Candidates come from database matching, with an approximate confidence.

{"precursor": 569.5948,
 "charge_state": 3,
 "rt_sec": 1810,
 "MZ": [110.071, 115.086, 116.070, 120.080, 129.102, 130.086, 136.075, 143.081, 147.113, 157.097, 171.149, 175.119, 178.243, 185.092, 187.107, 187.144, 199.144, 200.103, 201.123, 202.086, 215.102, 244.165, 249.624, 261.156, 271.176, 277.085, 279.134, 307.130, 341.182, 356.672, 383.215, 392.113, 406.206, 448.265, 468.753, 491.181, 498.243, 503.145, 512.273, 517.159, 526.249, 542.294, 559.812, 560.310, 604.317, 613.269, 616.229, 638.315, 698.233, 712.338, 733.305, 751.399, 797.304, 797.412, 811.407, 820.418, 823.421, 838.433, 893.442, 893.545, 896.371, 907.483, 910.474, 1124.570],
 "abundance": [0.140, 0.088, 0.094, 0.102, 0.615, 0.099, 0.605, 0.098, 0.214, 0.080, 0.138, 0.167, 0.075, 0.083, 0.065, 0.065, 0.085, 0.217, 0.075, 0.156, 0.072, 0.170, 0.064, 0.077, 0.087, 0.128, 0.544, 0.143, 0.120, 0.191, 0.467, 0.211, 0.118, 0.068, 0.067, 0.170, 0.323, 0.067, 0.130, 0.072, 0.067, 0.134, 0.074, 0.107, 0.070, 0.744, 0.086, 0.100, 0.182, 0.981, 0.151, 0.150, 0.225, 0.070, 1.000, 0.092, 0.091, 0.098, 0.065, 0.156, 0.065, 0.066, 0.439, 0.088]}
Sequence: YE[Methyl]M[Oxidation]EDVVVVDDHAR
Certainty: strong
Elemental formula: C72H111N19O27S | Theoretical neutral mass: 1705.7618 Da | Error: +0.5 ppm | Share of listed intensity explained: 64% | Bonds covered: 10 of 13 | Protein match: succinate dehydrogenase (sdhA, A0A0S3UKA6) | Residues: 191-204 | Organism: Prevotella intermedia | Precursor neutral mass: 1705.763 Da | Order taken from the database: Y1-E2, M3-E4, H12-A13
Identified fragments:
175.119 y1
383.215 y3
498.243 y4
249.624 y4++
613.269 y5
712.338 y6
356.672 y6++
811.407 y7
406.206 y7++
910.474 y8
1124.570 y10
307.130 b2
698.233 b5
797.304 b6
896.371 b7
893.442 y8-NH3
733.305 b6-CH4SO
279.134 a2
171.149 internal-VV-CO
187.107 internal-DV-CO
199.144 internal-VV
215.102 internal-DV
277.085 internal-M[Oxidation]E
392.113 internal-M[Oxidation]ED
491.181 internal-M[Oxidation]EDV
110.071 immonium H
136.075 immonium Y

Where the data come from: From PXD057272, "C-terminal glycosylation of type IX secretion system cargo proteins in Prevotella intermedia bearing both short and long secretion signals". In terms of species, the sample is from Prevotella intermedia ATCC 25611 = DSM 20706. Experimental condition: strain: ATCC 25611; medium: brain-heart infusion and tryptic soy broth with hemin, vitamin K and cysteine; time: 24 h growth. Enzyme used for proteolysis: trypsin. Measurements were performed with Orbitrap Fusion Lumos as the instrument.